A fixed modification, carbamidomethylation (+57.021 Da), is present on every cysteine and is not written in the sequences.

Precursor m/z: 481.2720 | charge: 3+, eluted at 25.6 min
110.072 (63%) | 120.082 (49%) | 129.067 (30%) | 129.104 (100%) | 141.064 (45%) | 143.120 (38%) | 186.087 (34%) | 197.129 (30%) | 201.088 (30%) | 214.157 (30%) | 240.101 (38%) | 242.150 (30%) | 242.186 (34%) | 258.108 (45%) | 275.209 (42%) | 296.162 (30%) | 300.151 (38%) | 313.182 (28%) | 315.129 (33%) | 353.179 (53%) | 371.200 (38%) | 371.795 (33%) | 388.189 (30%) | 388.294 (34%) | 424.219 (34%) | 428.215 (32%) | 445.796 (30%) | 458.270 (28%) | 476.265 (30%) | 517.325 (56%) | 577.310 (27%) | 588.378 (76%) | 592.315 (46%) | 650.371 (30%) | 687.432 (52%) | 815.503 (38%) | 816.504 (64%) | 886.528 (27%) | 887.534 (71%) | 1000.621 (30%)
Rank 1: ANEQLAGAVAEIKK, probability 99%
Calculated monoisotopic mass: 1440.7936 Da
Error: +0.4 ppm
Matched intensity: 26%
Bond coverage: 9 of 13
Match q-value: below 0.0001
Neutral mass: 1440.794 Da
Order not fixed by the main ion series: A1-N2, Q4-L5, G7-A8
Peak identities:
- b2, 186.087
- int. LAG, 242.150
- y2, 275.209
- b3, 315.129
- y3, 388.294
- y4, 517.325
- y5, 588.378
- y6, 687.432
- y8, 815.503
- y9, 886.528

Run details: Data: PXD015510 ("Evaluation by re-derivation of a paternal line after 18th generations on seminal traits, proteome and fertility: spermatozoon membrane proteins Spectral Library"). The sample analysed here came from Oryctolagus cuniculus cuniculus. The study asks whether 18 generations of selection for daily growth in a paternal rabbit line changed seminal traits, seminal plasma and sperm proteome, and fertility, comparing two groups re-derived from vitrified embryos. This dataset is the spectral library for spermatozoon membrane proteins, built from a pool of all membrane samples. Experimental condition: strain: paternal line R; material: spermatozoa. Protein cleavage by trypsin. MS/MS acquired on TripleTOF 5600.